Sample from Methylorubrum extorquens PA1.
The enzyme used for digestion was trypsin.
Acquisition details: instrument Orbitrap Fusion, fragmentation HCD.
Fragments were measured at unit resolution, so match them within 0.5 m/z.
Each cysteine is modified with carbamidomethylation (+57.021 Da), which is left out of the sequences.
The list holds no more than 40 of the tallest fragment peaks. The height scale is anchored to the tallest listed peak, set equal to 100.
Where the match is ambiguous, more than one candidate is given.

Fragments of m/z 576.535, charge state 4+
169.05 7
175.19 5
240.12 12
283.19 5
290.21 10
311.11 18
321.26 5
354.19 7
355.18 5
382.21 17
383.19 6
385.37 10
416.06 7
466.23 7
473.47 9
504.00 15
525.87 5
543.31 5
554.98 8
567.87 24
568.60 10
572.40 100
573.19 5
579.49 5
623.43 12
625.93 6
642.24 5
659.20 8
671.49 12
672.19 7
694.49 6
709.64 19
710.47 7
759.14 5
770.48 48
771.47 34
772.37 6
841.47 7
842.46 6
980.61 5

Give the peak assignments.
- y(1) +R, 175.19
- y(3) +YK, 466.23
- y(4) +L, 579.49
- y(4)++, 290.21
- y(5) +D, 694.49
- y(8) +NAT, 980.61
- y(9)++ +K, 554.98
- y(10)++ +H, 623.43
- y(10)+++, 416.06
- y(12)++ +TA, 709.64
- y(12)+++, 473.47
- y(13)++ +V, 759.14
- y(17)+++, 671.49
- b(13)+++, 504.00
- b(5)-NH3, 642.24
- b(6)-H2O++, 385.37
- b(5) or y(11)++, 659.20
- prec-H2O++++, 572.40

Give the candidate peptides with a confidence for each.
QYHDDQVTAHKNATDLYKR
Est. probability: 0.99

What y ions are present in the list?
y1, y3, y4, y5, y8, y9, y10, y12, y13 and y17.